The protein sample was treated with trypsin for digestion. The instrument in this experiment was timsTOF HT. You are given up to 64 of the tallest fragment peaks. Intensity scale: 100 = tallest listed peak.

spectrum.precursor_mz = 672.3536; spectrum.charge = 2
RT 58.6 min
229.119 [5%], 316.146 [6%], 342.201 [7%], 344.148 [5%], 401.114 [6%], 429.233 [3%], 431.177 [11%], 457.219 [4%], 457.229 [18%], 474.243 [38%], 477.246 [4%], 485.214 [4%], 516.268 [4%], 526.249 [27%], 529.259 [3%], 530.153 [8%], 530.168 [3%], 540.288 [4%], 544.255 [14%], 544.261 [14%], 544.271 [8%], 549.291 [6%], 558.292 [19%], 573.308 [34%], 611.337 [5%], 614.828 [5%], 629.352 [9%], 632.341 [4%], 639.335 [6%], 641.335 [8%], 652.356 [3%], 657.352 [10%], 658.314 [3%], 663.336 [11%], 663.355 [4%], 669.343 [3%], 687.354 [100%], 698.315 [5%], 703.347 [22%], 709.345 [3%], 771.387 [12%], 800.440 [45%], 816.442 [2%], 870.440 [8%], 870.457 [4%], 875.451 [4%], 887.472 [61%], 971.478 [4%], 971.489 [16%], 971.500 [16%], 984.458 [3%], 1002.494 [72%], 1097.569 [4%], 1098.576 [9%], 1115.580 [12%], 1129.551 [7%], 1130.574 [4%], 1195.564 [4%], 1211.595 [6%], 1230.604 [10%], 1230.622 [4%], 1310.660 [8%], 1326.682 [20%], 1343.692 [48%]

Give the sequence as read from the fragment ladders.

In neutral form, the 2+ precursor at m/z 672.3536 has a mass of 1342.693 Da.

y series read C-terminus first; origin at water plus a proton (19.018):
y? 474.243: +455.225 = residues left unassigned
y? 573.308: +99.065 = V
y? 687.354: +114.046 = N
y? 800.440: +113.086 = L/I
y? 887.472: +87.032 = S
y? 1002.494: +115.022 = D
y? 1115.580: +113.086 = L/I
y? 1230.604: +115.024 = D
Beyond the last y ion, up to the whole peptide (MH+): 113.10 = L/I

b-ion series, N-terminus onward, starting at 1.007 (a proton):
b2 229.119: +228.112 = a gap that could be D + L/I, or E + V, or M + P
b3 342.201: +113.082 = L/I
b4 457.229: +115.028 = D
b5 544.261: +87.032 = S
b6 657.352: +113.091 = L/I
b7 771.387: +114.035 = N
b8 870.457: +99.070 = V
From the last b ion to the whole peptide (MH+, less water): 455.23 = residues left unassigned

Result: LDLDSLNV<455.225>, incomplete where a mass is shown. L = Leu or Ile.

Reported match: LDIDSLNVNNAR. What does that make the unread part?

NNAR accounts for the 455.225 gap (calc. 455.224).
Peptide mass: 1342.684 Da (calculated).

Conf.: 99%
Peak annotations: 474.24 (y4), 573.31 (y5), 687.35 (y6), 800.44 (y7), 887.47 (y8), 1002.49 (y9), 1115.58 (y10), 558.29 (y10 2+), 1230.60 (y11), 229.12 (b2), 342.20 (b3), 457.23 (b4), 544.26 (b5), 657.35 (b6), 771.39 (b7), 870.46 (b8), 457.22 (y4-NH3), 870.44 (y8-NH3), 1097.57 (y10-H2O), 549.29 (y10-H2O 2+), 526.25 (b5-H2O), 639.34 (b6-H2O), 429.23 (a4), 516.27 (a5), 629.35 (a6), 663.34 (precursor-H2O 2+), 1343.69 (precursor), 344.15 (int DID), 431.18 (int DIDS)